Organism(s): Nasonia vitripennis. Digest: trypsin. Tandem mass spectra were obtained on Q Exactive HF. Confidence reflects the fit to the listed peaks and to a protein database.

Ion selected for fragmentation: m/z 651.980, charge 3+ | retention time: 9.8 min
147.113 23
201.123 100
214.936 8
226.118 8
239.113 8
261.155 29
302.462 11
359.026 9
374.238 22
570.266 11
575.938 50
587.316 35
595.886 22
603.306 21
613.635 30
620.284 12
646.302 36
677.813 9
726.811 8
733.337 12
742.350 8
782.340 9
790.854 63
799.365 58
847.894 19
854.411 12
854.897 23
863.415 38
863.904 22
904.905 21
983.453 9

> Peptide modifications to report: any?
No, none to report.

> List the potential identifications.
DIKNENEKENHNDLNK, 0.99

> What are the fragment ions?
- 147.113: y1
- 261.155: y2
- 374.238: y3
- 603.306: y5
- 854.411: y7
- 983.453: y8
- 677.813: y11^2
- 742.350: y12^2
- 799.365: y13^2
- 863.415: y14^2
- 613.635: y15^3
- 733.337: b12^2
- 790.854: b13^2
- 854.897: y14-17^2
- 782.340: b13-17^2
- 201.123: a2
- 646.302: p-17^3